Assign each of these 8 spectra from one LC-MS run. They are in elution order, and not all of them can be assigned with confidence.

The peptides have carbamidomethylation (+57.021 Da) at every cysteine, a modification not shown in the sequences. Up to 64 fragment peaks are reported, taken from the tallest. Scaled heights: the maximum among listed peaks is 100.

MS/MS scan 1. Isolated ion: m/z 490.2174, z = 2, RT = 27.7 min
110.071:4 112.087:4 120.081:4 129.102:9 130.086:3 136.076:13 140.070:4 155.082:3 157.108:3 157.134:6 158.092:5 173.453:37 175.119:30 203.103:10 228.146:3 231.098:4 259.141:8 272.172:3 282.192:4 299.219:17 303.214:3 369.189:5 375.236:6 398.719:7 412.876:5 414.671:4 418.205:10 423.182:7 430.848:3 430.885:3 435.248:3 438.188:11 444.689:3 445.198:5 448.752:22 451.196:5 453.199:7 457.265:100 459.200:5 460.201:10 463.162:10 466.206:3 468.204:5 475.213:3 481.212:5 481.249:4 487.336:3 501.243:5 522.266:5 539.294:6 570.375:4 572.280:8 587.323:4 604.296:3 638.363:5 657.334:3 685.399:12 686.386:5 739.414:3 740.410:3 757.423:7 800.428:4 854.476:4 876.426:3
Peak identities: no ion series assigned
Peptide call: not identified
Observed mass: 978.420 Da

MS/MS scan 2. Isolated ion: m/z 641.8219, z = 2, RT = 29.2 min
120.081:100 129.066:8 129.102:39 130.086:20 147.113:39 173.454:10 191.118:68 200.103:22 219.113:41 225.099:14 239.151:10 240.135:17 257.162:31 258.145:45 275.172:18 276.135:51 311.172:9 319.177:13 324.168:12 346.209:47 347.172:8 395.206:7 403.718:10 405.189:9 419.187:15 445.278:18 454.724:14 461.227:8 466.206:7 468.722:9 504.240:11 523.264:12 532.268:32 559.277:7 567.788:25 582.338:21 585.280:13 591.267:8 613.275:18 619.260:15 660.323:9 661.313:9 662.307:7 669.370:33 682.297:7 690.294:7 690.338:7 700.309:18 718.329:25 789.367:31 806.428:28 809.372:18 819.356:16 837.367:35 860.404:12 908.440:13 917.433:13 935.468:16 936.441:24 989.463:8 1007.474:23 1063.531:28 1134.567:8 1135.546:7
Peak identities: no ion series assigned
Peptide call: no reliable match
Observed mass: 1281.629 Da

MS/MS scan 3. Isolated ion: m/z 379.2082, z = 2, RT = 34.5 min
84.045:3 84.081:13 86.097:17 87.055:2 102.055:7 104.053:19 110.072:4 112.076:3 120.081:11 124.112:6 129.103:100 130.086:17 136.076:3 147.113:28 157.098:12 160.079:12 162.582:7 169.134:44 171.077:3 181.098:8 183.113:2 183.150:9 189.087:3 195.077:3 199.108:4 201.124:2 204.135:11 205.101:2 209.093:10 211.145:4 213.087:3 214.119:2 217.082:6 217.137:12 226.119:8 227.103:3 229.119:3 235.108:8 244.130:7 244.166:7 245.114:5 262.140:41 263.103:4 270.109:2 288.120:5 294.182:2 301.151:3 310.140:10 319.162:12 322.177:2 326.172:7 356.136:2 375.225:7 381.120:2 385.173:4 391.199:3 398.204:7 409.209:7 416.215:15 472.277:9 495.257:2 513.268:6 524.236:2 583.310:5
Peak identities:
y1 +K: 147.113
y2 +D: 262.140
y3 +L: 375.225
y4 +P: 472.277
b2 +GV: 157.098
y1-NH3: 130.086
y2-H2O: 244.130
y2-NH3: 245.114
y5-H2O: 583.310
a2: 129.103
PL-CO internal: 183.150
EP-CO internal: 199.108
VE-CO internal: 201.124
EP-H2O internal: 209.093
PL internal: 211.145
EP internal: 227.103
VE internal: 229.119
VEP internal: 326.172
immonium E-H2O: 84.045
immonium K-NH3: 84.081
immonium L/I: 86.097
immonium E: 102.055
Peptide call: GVEPLDK, 85%; else anything else, 15%
Monoisotopic mass: 756.4018 Da
Mass error: +0.1 ppm
Explained intensity: 53%
Taxon: Fusobacterium nucleatum
Observed mass: 756.402 Da

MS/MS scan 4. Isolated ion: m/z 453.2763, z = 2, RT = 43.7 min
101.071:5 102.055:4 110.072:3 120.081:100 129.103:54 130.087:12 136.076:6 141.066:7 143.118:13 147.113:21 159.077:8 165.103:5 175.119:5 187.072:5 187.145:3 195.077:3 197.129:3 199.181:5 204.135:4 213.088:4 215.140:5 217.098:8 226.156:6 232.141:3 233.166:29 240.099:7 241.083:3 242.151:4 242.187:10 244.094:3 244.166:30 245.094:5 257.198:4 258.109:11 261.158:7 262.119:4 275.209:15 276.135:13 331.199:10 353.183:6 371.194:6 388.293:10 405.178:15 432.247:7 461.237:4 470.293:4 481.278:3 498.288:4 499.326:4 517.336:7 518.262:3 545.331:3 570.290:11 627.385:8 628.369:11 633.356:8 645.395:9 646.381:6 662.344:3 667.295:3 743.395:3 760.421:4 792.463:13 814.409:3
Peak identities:
y1 +K: 147.113
y2 +K: 275.209
y3 +L: 388.293
y4 +E: 517.336
y5 +Q: 645.395
y6 +F: 792.463
b2 +LF: 261.158
b4 +QE: 518.262
y1-H2O: 129.103
y1-NH3: 130.087
y2-H2O: 257.198
y4-H2O: 499.326
y5-H2O: 627.385
y5-NH3: 628.369
a2: 233.166
QE-H2O internal: 240.099
LK internal: 242.187
QE internal: 258.109
FQ internal: 276.135
QEL-H2O internal: 353.183
QEL internal: 371.194
FQE internal: 405.178
immonium Q: 101.071
immonium E: 102.055
immonium F: 120.081
Peptide call: LFQELKK, 98%
Monoisotopic mass: 904.5382 Da
Mass error: -0.2 ppm
Explained intensity: 64%
Taxon: Fusobacterium nucleatum
Observed mass: 904.538 Da
Likely interfering peptide: FNTLTSPK (2+, m/z 454.25): y2 244.166, b2 262.119, y3 331.199, y4 432.247, y5 545.331, y6 646.381, y7 760.421

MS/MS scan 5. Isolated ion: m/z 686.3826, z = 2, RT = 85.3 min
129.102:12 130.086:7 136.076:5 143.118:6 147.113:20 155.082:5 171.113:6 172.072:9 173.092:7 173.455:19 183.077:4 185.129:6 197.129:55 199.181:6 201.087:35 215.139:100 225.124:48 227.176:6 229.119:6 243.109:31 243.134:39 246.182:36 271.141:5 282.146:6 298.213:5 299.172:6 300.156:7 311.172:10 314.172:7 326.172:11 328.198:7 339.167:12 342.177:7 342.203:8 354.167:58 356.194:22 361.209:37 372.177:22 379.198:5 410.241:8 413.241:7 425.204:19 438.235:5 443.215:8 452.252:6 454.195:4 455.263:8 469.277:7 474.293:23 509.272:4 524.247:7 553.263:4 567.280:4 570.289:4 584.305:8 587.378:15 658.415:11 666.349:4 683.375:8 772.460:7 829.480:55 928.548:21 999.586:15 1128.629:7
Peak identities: no ion series assigned
Peptide call: unknown
Observed mass: 1370.751 Da

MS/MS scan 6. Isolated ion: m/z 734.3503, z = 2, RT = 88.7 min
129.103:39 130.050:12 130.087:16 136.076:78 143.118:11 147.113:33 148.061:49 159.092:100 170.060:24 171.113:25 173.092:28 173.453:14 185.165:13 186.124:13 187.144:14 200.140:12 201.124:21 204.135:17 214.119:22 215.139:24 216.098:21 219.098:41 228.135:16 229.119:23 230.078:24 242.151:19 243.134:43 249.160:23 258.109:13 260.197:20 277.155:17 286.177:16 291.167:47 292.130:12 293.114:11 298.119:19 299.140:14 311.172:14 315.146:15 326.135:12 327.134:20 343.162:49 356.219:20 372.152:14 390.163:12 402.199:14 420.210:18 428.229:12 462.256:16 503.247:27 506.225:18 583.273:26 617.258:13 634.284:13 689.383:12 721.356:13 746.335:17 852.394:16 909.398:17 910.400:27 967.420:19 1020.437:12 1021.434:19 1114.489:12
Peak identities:
y1 +E: 148.061
y2 +A: 219.098
b4: 390.163
b5 +I: 503.247
y1-H2O: 130.050
b3-H2O: 258.109
b4-H2O: 372.152
immonium Y: 136.076
Peptide call: SSTNIQYLNDLAE, 80%; else anything else, 20%
Observed mass: 1466.686 Da
Likely interfering peptide: AGIWQYYYESGK (2+, m/z 732.85): y1 147.113, y2 204.135, b3 242.151, y3 291.167, y4 420.210, b4 428.229, y5 583.273, y6 746.335, y7 909.398

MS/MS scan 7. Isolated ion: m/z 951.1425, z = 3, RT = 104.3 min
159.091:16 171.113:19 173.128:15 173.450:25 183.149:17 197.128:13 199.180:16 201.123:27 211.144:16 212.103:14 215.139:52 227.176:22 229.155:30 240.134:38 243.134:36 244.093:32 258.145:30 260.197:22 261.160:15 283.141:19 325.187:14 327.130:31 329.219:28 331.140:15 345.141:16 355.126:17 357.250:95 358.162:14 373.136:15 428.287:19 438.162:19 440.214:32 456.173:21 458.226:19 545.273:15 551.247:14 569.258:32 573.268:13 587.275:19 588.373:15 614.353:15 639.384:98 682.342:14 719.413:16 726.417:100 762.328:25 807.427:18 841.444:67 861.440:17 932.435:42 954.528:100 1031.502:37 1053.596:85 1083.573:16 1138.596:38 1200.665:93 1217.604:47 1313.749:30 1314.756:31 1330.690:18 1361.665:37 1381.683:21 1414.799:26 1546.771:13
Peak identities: no ion series assigned
Peptide call: unknown
Observed mass: 2850.406 Da

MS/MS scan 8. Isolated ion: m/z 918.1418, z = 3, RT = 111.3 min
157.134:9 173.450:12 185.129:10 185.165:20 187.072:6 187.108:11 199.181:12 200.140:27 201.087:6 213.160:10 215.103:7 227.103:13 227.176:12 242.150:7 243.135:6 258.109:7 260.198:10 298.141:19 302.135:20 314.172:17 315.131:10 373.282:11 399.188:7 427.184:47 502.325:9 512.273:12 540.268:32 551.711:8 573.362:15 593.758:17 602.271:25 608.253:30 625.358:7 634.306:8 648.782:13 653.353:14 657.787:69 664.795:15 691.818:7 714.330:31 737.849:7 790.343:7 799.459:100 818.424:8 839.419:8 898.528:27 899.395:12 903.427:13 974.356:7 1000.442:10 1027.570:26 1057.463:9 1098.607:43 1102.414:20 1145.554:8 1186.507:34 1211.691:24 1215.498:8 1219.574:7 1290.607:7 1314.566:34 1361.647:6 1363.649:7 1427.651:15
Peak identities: no ion series assigned
Peptide call: no peptide assigned
Observed mass: 2751.404 Da
Some peaks fit a peptide that may have been co-isolated: VLGM(+15.99)DHTETGEQLLLAEVPEAEILK (3+, m/z 917.81): b2 213.160, y2 260.198, y3 373.282, y4 502.325, y5 573.362, y7 799.459, y8 898.528, b8 899.395, b9 1000.442, y9 1027.570, b10 1057.463, y10 1098.607, b11 1186.507, y11 1211.691, b12 1314.566, b13 1427.651

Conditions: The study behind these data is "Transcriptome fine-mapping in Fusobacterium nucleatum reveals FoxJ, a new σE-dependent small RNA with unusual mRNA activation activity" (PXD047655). The material is from Fusobacterium nucleatum subsp. nucleatum ATCC 23726. Experimental condition: strain: ATCC 23726; material: cells; genome: NZ_CP028109.1. The digesting enzyme was trypsin. Tandem mass spectra were obtained on Orbitrap Fusion by means of HCD fragmentation.